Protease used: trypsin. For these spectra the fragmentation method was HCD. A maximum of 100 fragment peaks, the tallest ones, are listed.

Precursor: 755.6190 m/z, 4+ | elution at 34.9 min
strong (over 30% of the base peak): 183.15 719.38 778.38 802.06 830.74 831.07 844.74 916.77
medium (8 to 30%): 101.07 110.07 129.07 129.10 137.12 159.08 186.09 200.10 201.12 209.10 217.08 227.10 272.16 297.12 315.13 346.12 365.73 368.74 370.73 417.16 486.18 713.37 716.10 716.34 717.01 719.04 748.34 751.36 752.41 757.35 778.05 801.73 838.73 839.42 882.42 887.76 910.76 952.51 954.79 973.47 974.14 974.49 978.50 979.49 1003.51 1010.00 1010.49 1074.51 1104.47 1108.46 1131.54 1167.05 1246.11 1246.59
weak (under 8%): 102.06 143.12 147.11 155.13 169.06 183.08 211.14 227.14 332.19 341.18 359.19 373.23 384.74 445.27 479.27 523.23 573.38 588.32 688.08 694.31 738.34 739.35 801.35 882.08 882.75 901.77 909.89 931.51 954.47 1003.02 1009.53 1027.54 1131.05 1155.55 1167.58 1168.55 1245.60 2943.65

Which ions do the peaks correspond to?
102.06 [Imm-E] | 129.10 [y1-H2O+] | 147.11 [y1+] | 159.08 [b2+] | 201.12 [y2-NH3+] | 272.16 [b3+] | 332.19 [y3+] | 341.18 [b4-H2O+] | 346.12 [int(SEE)] | 359.19 [b4+] | 373.23 [y7++] | 417.16 [int(SEEA)] | 445.27 [y4+] | 573.38 [y5+] | 716.10 [y26++++] | 716.34 [y26++++ isotope] | 751.36 [parent-NH3++++] | 778.05 [y21+++] | 778.38 [y21+++ isotope] | 801.73 [y22+++] | 802.06 [y22+++ isotope] | 844.74 [y23+++] | 887.76 [y24+++] | 916.77 [y25+++] | 931.51 [y9+] | 954.47 [y26+++] | 973.47 [y27+++] | 1010.00 [y18++] | 1074.51 [y19++] | 1131.05 [y20++] | 1131.54 [y20++ isotope] | 1245.60 [y12-NH3+]

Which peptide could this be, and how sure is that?
TGISEEAAIEENKRNDDSEADTAKLNAK (confidence 99%)